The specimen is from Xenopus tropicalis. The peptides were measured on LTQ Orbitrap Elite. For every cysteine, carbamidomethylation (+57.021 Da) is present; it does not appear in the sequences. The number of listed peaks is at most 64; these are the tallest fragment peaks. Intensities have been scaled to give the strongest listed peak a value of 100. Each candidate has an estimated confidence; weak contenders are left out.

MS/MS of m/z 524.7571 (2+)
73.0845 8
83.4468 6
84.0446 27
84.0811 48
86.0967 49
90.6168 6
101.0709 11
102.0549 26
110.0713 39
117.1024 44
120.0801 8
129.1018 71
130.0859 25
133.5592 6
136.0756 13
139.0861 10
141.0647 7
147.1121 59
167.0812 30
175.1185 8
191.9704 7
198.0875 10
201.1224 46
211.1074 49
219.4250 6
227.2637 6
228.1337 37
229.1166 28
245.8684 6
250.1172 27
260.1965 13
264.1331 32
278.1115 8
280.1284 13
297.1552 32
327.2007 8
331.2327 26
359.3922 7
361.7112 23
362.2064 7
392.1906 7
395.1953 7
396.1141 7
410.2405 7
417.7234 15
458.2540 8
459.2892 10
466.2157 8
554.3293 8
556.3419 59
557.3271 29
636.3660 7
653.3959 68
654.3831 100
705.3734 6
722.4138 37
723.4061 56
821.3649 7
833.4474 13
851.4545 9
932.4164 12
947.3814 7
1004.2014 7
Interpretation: VQS[+79.9663]PPQ[+0.9840]ALK
Assignment confidence: favoured
Runners-up: VQ[+0.9840]S[+79.9663]PPQALK (outside chance)
Positional isomers that this scan does not fully resolve.
Source protein: Death-associated protein-like 1 (dapl1, Q28CI6) | Precursor neutral mass: 1047.500 Da
Matched peaks (best match):
- imm Q-NH3, 84.0446
- imm K-NH3, 84.0811
- imm L/I, 86.0967
- imm Q, 101.0709
- y1-H2O, 129.1018
- y1-NH3, 130.0859
- y1, 147.1121
- b2-NH3, 211.1074
- b2, 228.1337
- y2, 260.1965
- b3-H3PO4, 297.1552
- y3, 331.2327
- y7-H3PO4^2, 362.2064
- internal-PPQ[+0.9840]A, 395.1953
- y8-H2O^2, 466.2157
- y5, 557.3271
- y6, 654.3831
- y7-H3PO4, 723.4061
- y8-H3PO4, 851.4545
- y8-NH3, 932.4164